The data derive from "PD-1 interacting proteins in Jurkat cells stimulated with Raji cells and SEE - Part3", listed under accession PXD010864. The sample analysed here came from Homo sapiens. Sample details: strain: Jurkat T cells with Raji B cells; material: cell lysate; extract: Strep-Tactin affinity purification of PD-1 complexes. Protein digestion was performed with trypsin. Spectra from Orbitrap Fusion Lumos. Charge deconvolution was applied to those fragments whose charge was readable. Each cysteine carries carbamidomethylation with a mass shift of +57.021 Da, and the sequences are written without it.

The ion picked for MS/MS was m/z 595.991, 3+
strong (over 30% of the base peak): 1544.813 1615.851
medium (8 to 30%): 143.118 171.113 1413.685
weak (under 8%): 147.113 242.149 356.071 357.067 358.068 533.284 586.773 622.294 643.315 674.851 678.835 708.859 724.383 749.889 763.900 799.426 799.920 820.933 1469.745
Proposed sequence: GLAPVQAYLHIPDIIK + a calcium ion in place of two protons (+37.947 Da) (site open)
Certainty: 0.40
Labelled peaks: 147.11 y1 +K | 674.85 y11^2+ | 724.38 y12^2+ +V | 1544.81 y13 +P | 1615.85 y14 +A | 171.11 b2 +GL | 242.15 b3 +A | 1413.69 b13 | 799.43 y14-H2O^2+ | 799.92 y14-NH3^2+ | 143.12 a2